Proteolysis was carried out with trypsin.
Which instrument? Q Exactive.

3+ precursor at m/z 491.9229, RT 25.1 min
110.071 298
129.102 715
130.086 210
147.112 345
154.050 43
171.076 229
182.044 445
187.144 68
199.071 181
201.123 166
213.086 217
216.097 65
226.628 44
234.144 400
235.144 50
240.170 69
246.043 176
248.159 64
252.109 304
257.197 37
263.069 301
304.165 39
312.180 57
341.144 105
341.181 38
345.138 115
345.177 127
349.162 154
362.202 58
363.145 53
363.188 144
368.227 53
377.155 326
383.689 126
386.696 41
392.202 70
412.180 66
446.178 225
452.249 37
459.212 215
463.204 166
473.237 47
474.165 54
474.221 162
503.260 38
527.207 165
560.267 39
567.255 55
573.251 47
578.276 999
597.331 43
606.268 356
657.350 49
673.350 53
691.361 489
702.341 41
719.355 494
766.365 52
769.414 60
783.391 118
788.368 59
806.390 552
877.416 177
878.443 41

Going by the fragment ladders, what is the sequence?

With a charge of 3+, the precursor at m/z 491.9229 amounts to 1472.747 Da as a neutral molecule.

y ladder from the C-terminus, baseline water + proton = 19.018:
y1 147.112: +128.094 = K
y2 234.144: +87.032 = S
y3 363.188: +129.044 = E
y5 578.276: +215.088 = a gap, perhaps N + T, or Q + S
y6 691.361: +113.085 = L/I
y7 806.390: +115.029 = D
y8 877.416: +71.026 = A
Subtracting the last y ion from MH+: 596.34 = a stretch that the mass alone does not identify

Start at 1.007 (a proton) and follow the b series from the N-terminus:
b2 257.197: +256.190 = maybe K + K
b ion 597.331: +340.134 = a stretch that the mass alone does not identify
b ion 783.391: +186.060 = a gap, perhaps W, or A + D, or E + G

Sequence with mass gaps: <256.190><340.134>ADL<215.088>ESK. Leu and Ile weigh the same, so both are written L.

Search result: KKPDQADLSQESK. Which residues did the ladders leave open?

256.190 Da is KK, whose residues add up to 256.190.
340.134 Da is PDQ, whose residues add up to 340.138.
215.088 Da is SQ, whose residues add up to 215.091.
Peptide mass: 1472.747 Da (calculated).

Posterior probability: 99%
Explained peaks:
578.276,y5
129.102,b2++
806.390,y7
691.361,y6
234.144,y2
147.112,y1
213.086,PD internal
130.086,y1-NH3
877.416,y8
201.123,LS internal
527.207,PDQAD internal
474.221,y4-NH3
363.188,y3
345.177,y3-H2O
383.689,b7-NH3++
783.391,b7
345.138,SQE internal
341.144,PDQ internal
392.202,b7++
240.170,b2-NH3
412.180,PDQA internal
216.097,SQ internal
788.368,y7-H2O
673.350,y6-H2O
766.365,b7-NH3
235.144,b4++
473.237,y4-H2O
226.628,b4-NH3++
597.331,b5
560.267,y5-H2O
341.181,KPD internal
257.197,b2
452.249,b4-NH3